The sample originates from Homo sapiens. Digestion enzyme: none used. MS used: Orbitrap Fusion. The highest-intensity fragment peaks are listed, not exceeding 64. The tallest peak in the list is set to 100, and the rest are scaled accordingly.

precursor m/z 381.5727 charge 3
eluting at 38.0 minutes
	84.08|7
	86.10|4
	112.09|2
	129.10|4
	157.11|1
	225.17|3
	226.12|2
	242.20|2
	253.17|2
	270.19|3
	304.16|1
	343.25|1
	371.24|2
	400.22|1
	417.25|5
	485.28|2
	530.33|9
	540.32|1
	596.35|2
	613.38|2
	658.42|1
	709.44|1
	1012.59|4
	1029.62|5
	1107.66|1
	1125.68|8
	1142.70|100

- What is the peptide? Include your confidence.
  RLTNKIREL [high]

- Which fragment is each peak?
  417.25 = y3; 530.33 = y4; 658.42 = y5; 270.19 = b2; 371.24 = b3; 485.28 = b4; 613.38 = b5; 400.22 = y3-NH3; 253.17 = b2-NH3; 596.35 = b5-NH3; 709.44 = b6-NH3; 242.20 = a2; 343.25 = a3; 1142.70 = prec; 84.08 = Imm-K-NH3; 86.10 = Imm-L/I; 112.09 = Imm-R-NH3

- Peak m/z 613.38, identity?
  That peak, m/z 613.38, is b5: the first 5 residues (RLTNK), charge 1+.